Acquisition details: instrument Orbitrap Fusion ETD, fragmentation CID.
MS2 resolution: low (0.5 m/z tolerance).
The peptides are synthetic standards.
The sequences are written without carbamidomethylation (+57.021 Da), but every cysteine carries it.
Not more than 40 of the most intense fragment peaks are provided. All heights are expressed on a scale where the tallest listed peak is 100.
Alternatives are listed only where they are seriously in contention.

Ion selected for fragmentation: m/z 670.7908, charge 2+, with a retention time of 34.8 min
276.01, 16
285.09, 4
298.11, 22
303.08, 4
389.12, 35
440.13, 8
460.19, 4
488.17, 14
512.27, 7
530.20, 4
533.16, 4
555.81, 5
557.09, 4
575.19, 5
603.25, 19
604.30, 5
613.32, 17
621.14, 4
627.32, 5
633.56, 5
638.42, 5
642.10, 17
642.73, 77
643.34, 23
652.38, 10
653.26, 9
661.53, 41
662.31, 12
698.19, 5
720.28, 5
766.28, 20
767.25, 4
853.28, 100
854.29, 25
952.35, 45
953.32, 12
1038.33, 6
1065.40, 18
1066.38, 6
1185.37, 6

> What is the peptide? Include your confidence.
DCLVSYYHFH
Assignment confidence: high

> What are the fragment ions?
853.28: y6
952.35: y7
661.53: precursor-18^2
389.12: b3
854.29: y6 isotope
766.28: y5
603.25: y4
1065.40: y8
613.32: y9^2
276.01: b2
488.17: b4
953.32: y7 isotope
440.13: y3
1185.37: b9
1038.33: b8
1066.38: y8 isotope
604.30: y4 isotope
575.19: b5
720.28: b6-18
460.19: a4
303.08: y2
767.25: y5 isotope
533.16: y8^2
557.09: b5-18
285.09: y2-18

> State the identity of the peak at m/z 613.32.
m/z 613.32 is assigned as y9^2, that is, the last 9 residues (CLVSYYHFH), charge 2+.

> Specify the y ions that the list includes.
y2, y3, y4, y5, y6, y7, y8 and y9.

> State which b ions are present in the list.
b2, b3, b4, b5, b8 and b9.

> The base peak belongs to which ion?
At m/z 853.28: y6, corresponding to the last 6 residues (SYYHFH), charge 1+.